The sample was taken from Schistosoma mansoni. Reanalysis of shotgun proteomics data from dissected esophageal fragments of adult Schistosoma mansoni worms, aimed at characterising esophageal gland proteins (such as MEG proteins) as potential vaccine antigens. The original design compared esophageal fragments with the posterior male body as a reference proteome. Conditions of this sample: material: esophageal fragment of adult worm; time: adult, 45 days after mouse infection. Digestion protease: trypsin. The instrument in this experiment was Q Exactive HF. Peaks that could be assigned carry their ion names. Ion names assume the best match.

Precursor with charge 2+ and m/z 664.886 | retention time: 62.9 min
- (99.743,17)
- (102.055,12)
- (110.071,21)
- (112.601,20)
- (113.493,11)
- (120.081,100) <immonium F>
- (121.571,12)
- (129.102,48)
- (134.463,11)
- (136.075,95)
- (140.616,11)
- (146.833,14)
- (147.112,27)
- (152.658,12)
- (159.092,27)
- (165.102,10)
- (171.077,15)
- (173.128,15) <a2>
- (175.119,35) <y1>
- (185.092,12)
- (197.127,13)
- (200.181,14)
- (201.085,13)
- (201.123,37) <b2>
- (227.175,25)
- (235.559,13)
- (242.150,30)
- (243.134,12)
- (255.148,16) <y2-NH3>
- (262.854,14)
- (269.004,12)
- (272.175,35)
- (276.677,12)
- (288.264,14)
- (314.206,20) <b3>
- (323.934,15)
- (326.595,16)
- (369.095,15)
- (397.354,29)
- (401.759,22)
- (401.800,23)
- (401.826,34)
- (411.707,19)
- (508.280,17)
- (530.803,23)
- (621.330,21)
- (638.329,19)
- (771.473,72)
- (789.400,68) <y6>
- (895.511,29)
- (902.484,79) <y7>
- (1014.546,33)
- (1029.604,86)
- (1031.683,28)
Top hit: ISLLIQNFQPR - almost certain
Intensity explained: 26%
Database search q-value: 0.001
Observed mass: 1327.757 Da